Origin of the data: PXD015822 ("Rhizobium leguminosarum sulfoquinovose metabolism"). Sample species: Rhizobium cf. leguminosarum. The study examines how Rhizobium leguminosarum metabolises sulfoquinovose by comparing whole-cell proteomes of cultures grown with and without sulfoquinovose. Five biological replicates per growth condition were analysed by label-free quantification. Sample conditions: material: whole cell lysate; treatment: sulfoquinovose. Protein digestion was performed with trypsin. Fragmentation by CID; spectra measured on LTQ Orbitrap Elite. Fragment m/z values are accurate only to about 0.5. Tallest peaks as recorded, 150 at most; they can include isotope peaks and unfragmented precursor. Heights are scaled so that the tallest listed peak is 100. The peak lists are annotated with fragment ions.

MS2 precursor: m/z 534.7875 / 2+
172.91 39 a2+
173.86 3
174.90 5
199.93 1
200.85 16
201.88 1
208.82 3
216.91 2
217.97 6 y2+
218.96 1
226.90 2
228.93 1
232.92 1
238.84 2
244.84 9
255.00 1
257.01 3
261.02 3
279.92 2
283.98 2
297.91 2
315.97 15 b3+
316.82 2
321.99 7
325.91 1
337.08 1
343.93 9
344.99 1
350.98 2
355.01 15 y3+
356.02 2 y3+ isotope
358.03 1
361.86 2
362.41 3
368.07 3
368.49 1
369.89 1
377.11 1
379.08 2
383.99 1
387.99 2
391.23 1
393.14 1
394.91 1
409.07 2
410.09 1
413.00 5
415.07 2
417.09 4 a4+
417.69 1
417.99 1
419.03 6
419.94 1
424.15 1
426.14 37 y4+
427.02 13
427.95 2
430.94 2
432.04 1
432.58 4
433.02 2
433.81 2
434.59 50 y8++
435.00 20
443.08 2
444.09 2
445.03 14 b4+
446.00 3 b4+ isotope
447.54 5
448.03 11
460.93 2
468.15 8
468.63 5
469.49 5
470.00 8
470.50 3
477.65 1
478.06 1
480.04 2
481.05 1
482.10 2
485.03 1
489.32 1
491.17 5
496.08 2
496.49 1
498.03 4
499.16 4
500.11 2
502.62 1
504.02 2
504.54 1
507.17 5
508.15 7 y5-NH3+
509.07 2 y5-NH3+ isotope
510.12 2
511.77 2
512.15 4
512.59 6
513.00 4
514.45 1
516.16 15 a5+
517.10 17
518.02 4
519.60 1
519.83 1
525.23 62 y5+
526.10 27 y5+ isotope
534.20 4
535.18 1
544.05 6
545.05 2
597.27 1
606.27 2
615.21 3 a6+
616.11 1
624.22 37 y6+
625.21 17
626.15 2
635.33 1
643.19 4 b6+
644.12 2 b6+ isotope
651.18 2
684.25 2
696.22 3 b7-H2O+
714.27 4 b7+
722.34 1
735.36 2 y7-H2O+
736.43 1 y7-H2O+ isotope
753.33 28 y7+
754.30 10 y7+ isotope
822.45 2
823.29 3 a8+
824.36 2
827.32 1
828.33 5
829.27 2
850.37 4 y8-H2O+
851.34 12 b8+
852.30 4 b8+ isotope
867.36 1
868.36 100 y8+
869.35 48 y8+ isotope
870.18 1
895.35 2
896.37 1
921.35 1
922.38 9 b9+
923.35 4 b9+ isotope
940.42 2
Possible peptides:
* SIDEVVAHAK, near certain
Modified residues: none
Molecular formula: C46H77N13O16
Calculated monoisotopic mass: 1067.5611 Da
Share of listed intensity explained: 61%
Neutral mass: 1067.560 Da
Order not shown by the fragments: S1-I2